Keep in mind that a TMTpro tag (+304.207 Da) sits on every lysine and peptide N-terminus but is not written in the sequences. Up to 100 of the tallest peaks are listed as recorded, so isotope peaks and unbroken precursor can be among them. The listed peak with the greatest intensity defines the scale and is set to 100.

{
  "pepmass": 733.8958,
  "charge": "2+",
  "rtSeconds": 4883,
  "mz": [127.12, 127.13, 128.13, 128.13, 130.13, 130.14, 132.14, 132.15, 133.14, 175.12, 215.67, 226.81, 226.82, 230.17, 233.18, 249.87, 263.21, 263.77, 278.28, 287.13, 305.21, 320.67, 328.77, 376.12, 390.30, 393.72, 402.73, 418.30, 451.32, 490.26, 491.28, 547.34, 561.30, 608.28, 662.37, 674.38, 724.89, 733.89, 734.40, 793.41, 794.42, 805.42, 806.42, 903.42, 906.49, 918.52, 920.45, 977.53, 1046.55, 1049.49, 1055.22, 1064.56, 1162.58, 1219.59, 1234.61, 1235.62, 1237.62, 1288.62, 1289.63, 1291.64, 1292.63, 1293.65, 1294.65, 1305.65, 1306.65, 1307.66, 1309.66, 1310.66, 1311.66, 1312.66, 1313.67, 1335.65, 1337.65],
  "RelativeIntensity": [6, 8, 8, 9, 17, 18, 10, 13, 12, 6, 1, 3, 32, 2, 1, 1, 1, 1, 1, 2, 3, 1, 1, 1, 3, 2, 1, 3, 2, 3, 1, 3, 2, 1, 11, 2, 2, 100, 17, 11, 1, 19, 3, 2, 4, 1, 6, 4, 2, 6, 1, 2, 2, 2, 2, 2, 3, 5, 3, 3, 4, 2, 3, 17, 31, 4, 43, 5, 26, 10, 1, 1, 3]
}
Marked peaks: 127.12 [reporter] | 127.13 [reporter] | 128.13 [reporter] | 128.13 [reporter] | 130.13 [reporter] | 130.14 [reporter] | 132.14 [reporter] | 132.15 [reporter] | 133.14 [reporter] | 175.12 [y1] | 287.13 [y2-NH3] | 305.21 [whole tag] | 376.12 [int(EDM)] | 390.30 [a1] | 418.30 [b1] | 490.26 [y4] | 547.34 [b2] | 561.30 [y5] | 662.37 [b3] | 674.38 [y6] | 724.89 [p-H2O++] | 733.89 [p++] | 734.40 [p++ isotope] | 793.41 [b4] | 794.42 [b4 isotope] | 805.42 [y7] | 806.42 [y7 isotope] | 903.42 [y8-NH3] | 906.49 [b5] | 920.45 [y8] | 977.53 [b6] | 1046.55 [b7-H2O] | 1049.49 [y9] | 1064.56 [b7]
Hits:
- LEDMIASVER (confident, 99%)
Chemical formula: C56[13C]7H108N14[15N]2O21S; Precursor error: -0.0 ppm; Explained intensity: 58%; Bonds covered: 8 of 9; Organism: Bdellovibrio bacteriovorus; Precursor neutral mass: 1465.777 Da; Residues whose order the peaks leave open: V8-E9

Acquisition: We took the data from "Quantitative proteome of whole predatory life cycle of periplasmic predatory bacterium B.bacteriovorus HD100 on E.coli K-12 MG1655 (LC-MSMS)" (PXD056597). The sample is from Bdellovibrio bacteriovorus HD100. Protein digestion was performed with trypsin. Data were collected on Orbitrap Fusion Lumos.